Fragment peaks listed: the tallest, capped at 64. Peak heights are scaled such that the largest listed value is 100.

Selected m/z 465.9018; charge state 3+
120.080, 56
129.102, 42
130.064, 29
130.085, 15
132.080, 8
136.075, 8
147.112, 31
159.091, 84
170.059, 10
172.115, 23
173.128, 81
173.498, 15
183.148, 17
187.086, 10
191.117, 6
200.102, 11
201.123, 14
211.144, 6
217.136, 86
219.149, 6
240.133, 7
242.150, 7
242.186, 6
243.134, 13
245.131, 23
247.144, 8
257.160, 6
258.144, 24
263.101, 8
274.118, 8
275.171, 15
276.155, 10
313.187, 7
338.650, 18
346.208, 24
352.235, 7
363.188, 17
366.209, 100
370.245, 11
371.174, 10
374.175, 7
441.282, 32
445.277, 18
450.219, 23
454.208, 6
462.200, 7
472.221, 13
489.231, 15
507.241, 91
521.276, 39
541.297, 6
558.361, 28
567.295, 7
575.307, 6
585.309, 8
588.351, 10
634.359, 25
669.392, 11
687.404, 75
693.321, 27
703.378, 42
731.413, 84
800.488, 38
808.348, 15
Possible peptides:
  KLQAFDWGSSEK, secure
Calculated mass: 1394.6830 Da
Precursor mass error: +0.4 ppm
Backbone bonds with an ion: 10 of 11
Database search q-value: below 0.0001
Species: Mus musculus
Measured neutral mass: 1394.684 Da
Order not fixed by the main ion series: K1-L2
Fragment assignments: F immonium at 120.080 | y1-H2O at 129.102 | y1-NH3 at 130.085 | y1 at 147.112 | W immonium at 159.091 | b2 at 242.186 | y2-H2O at 258.144 | y2 at 276.155 | int. LQA at 313.187 | y6-NH3 2+ at 338.650 | b3-H2O at 352.235 | y3 at 363.188 | b3 at 370.245 | b4 at 441.282 | y4 at 450.219 | int. QAFD at 462.200 | y5-H2O at 489.231 | y5 at 507.241 | b5 at 588.351 | y6 at 693.321 | b6 at 703.378 | y7 at 808.348

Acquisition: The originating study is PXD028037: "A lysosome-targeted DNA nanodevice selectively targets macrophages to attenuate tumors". Derived from Mus musculus. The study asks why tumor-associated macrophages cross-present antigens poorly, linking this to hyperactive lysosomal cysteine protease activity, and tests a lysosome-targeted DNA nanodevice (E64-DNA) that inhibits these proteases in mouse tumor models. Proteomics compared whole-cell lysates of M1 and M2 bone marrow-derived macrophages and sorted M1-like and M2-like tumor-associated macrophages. Cells lysed in 4% sodium deoxycholate, reduced with DTT, alkylated with iodoacetamide, trypsin digested overnight, SDC removed by TFA precipitation, desalted on Oasis HLB µElution plate; LC-MS/MS on Orbitrap Fusion Lumos. Digestion was done with trypsin. For these measurements the instrument was Orbitrap Fusion Lumos and fragmentation was done by HCD.